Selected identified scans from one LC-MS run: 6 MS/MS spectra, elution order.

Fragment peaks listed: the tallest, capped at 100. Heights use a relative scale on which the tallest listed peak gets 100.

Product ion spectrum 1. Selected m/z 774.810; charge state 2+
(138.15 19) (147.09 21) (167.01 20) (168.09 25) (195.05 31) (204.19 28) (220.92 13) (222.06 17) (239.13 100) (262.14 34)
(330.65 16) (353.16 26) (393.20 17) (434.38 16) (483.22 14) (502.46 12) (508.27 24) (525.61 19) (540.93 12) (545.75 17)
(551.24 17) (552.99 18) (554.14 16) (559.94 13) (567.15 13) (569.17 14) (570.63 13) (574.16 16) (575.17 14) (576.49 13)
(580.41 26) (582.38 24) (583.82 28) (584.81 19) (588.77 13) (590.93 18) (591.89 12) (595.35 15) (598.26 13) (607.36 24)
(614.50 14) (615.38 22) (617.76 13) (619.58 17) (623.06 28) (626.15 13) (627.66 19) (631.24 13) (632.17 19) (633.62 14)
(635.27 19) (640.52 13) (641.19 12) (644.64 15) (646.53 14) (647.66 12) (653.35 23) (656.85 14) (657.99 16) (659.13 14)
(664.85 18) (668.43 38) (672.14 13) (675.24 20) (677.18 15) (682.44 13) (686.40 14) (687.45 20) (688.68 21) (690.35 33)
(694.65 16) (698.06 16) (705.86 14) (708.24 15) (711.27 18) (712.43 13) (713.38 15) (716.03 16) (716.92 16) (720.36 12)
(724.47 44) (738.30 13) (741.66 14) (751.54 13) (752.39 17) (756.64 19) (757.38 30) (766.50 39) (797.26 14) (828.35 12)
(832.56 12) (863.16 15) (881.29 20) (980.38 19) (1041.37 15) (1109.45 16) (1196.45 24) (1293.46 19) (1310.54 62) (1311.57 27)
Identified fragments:
y1	147.09
b2	239.13
y2	262.14
b3	353.16
y3	393.20
y4	508.27
b5-H2O	551.24
b5	569.17
b6	668.43
y12++	724.47
y6	752.39
b7	797.26
y7	881.29
y8	980.38
b9	1041.37
y9	1109.45
y10	1196.45
y11-NH3	1293.46
y11	1310.54
y11 isotope	1311.57
First choice: THNSEVEEDDMDK (0.99)
Explained intensity: 29%
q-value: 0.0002
Protein: Protein jagged-1 (Jag1, Q9QXX0)

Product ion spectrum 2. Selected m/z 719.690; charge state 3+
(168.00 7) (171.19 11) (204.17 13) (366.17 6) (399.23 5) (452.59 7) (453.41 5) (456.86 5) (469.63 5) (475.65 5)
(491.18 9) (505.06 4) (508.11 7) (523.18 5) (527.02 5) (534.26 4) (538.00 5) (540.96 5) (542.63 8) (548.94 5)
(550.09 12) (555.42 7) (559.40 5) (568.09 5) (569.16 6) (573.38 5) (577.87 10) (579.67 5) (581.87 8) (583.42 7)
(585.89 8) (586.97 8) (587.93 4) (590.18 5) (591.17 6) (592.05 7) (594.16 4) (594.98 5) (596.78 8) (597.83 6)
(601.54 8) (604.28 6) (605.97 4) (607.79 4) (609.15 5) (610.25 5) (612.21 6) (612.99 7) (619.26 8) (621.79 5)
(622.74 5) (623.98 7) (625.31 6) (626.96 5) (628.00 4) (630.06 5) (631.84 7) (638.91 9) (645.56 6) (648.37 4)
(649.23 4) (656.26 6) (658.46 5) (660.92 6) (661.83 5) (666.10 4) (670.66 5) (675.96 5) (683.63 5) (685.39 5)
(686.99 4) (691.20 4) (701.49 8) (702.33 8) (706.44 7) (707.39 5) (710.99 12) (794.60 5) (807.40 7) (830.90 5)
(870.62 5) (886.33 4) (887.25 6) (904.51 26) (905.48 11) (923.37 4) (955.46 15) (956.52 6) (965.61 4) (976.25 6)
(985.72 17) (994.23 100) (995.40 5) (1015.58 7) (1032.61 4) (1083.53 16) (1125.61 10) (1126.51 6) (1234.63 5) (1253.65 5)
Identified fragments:
b2	171.19
y5	491.18
y6 or y18-H2O+++	619.26
b8-H2O	648.37
y7	706.44
y7 isotope	707.39
y8	807.40
y9	904.51
b20++	955.46
y19++	965.61
y20++	994.23
y10-NH3	1015.58
y10	1032.61
b12	1125.61
b12 isotope	1126.51
y12	1234.63
b13	1253.65
First choice: AVGGGARPQESDQPTSQGSVTK (0.99)
Explained intensity: 31%
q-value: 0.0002
Protein: ATP-binding cassette sub-family A member 7 (Abca7, Q91V24)

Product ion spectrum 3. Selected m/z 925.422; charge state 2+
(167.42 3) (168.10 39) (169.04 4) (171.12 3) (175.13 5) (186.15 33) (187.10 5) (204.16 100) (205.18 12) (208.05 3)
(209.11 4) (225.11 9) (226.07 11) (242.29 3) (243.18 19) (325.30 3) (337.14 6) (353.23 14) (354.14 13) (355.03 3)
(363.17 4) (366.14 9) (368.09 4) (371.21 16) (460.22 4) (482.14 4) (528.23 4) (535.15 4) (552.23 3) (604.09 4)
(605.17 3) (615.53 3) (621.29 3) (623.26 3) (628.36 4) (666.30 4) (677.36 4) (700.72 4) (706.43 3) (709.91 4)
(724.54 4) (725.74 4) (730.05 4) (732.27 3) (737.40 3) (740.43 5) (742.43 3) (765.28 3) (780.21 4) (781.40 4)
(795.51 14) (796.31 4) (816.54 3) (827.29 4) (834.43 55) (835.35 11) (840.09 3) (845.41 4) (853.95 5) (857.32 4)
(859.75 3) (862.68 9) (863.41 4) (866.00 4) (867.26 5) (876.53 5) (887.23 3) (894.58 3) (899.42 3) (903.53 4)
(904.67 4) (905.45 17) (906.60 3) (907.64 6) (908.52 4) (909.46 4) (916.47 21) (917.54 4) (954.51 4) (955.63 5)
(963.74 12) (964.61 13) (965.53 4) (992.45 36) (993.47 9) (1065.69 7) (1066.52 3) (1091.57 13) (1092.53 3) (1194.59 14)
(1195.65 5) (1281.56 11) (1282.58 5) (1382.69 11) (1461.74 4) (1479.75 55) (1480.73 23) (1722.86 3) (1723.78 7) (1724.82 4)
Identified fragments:
y1	175.13
b2-H2O	225.11
b2-NH3	226.07
b2	243.18
b3-H2O	353.23
y3	363.17
b3	371.21
b5-NH3	552.23
a6	628.36
y6	666.30
y7	737.40
y15++	740.43
b7-NH3	742.43
y16-H2O++	795.51
y8	834.43
y8 isotope	835.35
y9	905.45
y9 isotope	906.60
precursor-H2O++	916.47
y10	992.45
y10 isotope	993.47
y11	1091.57
y11 isotope	1092.53
y12	1194.59
y12 isotope	1195.65
y13	1281.56
y13 isotope	1282.58
y14	1382.69
y15-H2O	1461.74
y15	1479.75
y15 isotope	1480.73
First choice: QNQPTSCVSAPASSETSR (0.99)
Explained intensity: 47%
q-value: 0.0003
Protein: E3 SUMO-protein ligase RanBP2 (Ranbp2, Q9ERU9)

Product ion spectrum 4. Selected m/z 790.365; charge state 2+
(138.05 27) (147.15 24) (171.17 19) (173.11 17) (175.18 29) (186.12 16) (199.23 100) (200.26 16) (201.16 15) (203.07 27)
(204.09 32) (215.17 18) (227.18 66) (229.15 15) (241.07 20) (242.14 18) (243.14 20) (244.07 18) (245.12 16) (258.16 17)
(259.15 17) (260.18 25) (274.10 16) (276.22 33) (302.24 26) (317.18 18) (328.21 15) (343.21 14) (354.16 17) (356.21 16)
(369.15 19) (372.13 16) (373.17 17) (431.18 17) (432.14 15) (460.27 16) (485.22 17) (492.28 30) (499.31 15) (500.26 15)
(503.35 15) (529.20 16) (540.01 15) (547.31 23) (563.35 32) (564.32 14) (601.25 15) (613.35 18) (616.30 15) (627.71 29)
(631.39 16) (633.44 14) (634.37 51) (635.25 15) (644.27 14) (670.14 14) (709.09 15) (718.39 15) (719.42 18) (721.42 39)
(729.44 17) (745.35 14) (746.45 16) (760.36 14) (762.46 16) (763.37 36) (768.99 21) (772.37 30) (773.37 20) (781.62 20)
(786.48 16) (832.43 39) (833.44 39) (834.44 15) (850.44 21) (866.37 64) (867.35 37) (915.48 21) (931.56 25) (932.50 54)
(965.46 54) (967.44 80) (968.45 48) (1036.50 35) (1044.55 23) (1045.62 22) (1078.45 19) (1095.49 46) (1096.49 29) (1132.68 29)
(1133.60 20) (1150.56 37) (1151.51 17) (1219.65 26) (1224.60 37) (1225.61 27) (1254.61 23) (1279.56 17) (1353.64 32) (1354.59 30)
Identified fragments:
y1	175.18
a2	199.23
b2	227.18
y2-H2O	258.16
y2	276.22
a3	328.21
b3	356.21
b4	485.22
y4	492.28
y5	563.35
y5 isotope	564.32
b5	613.35
y6-H2O	616.30
y6	634.37
y6 isotope	635.25
y7-H2O	745.35
y7	763.37
precursor-H2O++	781.62
y8	866.37
y8 isotope	867.35
y9	967.44
y9 isotope	968.45
y10-NH3	1078.45
y10	1095.49
y10 isotope	1096.49
y11	1224.60
y11 isotope	1225.61
y12	1353.64
y12 isotope	1354.59
First choice: LLEEQTCEAASETR (0.99)
Explained intensity: 40%
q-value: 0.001
Protein: A-kinase anchor protein 8 (Akap8, Q9DBR0)

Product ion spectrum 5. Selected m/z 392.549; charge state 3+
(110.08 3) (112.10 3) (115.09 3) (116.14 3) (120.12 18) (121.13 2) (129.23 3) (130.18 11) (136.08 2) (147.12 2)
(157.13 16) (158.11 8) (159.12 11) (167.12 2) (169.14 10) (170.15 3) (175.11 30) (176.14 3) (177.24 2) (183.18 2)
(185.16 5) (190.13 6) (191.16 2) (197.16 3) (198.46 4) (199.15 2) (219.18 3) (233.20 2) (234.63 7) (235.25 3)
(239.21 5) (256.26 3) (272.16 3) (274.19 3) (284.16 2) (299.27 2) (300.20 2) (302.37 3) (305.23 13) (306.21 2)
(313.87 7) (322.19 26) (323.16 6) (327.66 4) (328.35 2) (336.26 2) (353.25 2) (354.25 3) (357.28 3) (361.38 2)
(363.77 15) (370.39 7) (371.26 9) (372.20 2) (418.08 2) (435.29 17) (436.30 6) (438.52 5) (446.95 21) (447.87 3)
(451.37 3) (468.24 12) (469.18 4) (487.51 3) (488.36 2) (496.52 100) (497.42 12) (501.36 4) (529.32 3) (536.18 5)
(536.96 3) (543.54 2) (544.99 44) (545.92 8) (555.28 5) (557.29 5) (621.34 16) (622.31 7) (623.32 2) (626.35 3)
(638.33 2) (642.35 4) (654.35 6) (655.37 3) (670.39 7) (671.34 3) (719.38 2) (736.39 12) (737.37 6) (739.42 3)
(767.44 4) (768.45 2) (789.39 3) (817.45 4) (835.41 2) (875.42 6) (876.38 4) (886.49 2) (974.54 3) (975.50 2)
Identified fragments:
immonium F	120.12
a2 or y1-H2O	157.13
immonium W	159.12
b2-H2O	167.12
y1	175.11
b2	185.16
b3	284.16
y2-NH3	305.23
y2	322.19
y8+++	363.77
b6++	371.26
y3	435.29
y3 isotope	436.30
y6++	446.95
y7++	496.52
y8++	544.99
b5	555.28
y4	621.34
y4 isotope	622.31
y5	736.39
y5 isotope	737.37
First choice: SPVRDWLFR (0.99)
Explained intensity: 56%
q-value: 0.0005
Protein: Mesothelin (Msln, Q61468)

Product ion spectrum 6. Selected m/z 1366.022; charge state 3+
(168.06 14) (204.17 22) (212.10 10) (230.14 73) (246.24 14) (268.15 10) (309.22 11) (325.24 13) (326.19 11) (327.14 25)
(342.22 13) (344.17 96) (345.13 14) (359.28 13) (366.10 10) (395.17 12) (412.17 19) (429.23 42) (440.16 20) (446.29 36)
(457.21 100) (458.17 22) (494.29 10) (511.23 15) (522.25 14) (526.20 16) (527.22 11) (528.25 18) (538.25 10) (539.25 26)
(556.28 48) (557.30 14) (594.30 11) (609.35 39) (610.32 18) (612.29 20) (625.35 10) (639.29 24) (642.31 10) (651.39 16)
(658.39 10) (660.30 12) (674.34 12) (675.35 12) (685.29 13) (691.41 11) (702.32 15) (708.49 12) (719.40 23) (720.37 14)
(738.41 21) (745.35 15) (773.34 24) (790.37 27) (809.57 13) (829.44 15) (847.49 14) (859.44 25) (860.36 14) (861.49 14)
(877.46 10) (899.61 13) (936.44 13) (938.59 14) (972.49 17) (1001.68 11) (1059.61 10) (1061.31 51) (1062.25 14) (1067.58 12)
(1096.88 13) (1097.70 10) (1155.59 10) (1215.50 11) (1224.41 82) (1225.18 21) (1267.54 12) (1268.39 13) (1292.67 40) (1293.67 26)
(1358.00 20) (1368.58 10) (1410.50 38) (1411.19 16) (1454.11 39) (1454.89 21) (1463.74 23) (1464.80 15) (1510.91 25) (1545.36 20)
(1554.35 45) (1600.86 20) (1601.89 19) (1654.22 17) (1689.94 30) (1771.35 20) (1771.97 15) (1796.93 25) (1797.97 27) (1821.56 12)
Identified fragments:
b2-H2O	212.10
b2	230.14
y2	246.24
b3-NH3	327.14
y3-NH3	342.22
b3	344.17
y3	359.28
y4-NH3 or a4	429.23
b4-NH3	440.16
y4	446.29
b4	457.21
b4 isotope	458.17
a5	528.25
b5-H2O	538.25
b5-NH3 or b10++	539.25
b5	556.28
b5 isotope	557.30
y5	609.35
y5 isotope	610.32
b6-NH3	702.32
y6	708.49
b6	719.40
b6 isotope	720.37
b7-NH3	773.34
b7	790.37
y7	809.57
b8-H2O	859.44
b8	877.46
y8	938.59
b9-H2O	972.49
y19++	1061.31
y9	1067.58
y23++	1224.41
y24++	1267.54
y11	1292.67
y11 isotope	1293.67
y27++	1410.50
y28++	1454.11
y13	1463.74
y13 isotope	1464.80
y14	1600.86
y14 isotope	1601.89
y34++	1771.35
y16	1796.93
y16 isotope	1797.97
First choice: DNNIVYASISLSSPTSPGTAPNLPVHGNPQEETVYSIVK (0.99)
Explained intensity: 61%
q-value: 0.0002
Protein: Paired immunoglobulin-like type 2 receptor alpha (Pilra, Q2YFS3)

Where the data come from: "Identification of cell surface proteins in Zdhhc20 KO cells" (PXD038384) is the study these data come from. Species sampled: Mus musculus. ZDHHC20, a palmitoyl transferase found in an shRNA screen to promote the metastatic outgrowth of pancreatic cancer cells, was knocked out by CRISPR/Cas9 in mouse pancreatic cancer cells. The cell surface proteome of the knockout cells was compared with that of the parental cells. Conditions of this sample: material: pancreatic cancer cells; genotype: wild type (parental); extract: cell surface biotinylation enrichment. The protein sample was treated with trypsin for digestion. Measured on Orbitrap Fusion Lumos (HCD). MS2 resolution: low (0.5 m/z tolerance).